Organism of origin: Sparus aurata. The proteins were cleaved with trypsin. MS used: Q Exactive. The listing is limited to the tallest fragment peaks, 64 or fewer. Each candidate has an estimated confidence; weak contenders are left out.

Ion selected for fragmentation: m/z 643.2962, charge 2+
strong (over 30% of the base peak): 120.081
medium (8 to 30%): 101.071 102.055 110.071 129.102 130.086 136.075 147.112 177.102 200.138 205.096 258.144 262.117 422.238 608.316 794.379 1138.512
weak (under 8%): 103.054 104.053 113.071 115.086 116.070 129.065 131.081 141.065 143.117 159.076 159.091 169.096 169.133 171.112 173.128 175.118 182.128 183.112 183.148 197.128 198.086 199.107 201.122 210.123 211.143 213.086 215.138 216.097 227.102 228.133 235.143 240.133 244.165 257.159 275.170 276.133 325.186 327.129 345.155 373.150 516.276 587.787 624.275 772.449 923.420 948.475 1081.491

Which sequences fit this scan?
FGGTEGEWFQK
P(correct): 99%

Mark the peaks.
| m/z | ion |
|---|---|
| 101.071 | immonium Q |
| 102.055 | immonium E |
| 120.081 | immonium F |
| 129.102 | y1-H2O |
| 130.086 | y1-NH3 |
| 131.081 | internal GT-CO |
| 141.065 | internal GT-H2O |
| 147.112 | y1 |
| 159.076 | internal GT |
| 159.091 | immonium W |
| 177.102 | a2 |
| 198.086 | internal GGT-H2O |
| 205.096 | b2 |
| 216.097 | internal GGT |
| 257.159 | y2-H2O |
| 258.144 | y2-NH3 |
| 262.117 | b3 |
| 275.170 | y2 |
| 276.133 | internal FQ |
| 345.155 | b4-H2O |
| 373.150 | internal GEW |
| 422.238 | y3 |
| 608.316 | y4 |
| 794.379 | y6 |
| 923.420 | y7 |
| 1081.491 | y9 |
| 1138.512 | y10 |

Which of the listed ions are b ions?
b2 and b3.

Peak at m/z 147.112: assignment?
m/z: 147.112 | Ion: y1 | Description: the last residue (K), charge 1+

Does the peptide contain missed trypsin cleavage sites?
It has none.

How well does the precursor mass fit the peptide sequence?
The m/z calculates to 643.2960, so the error is +0.3 ppm.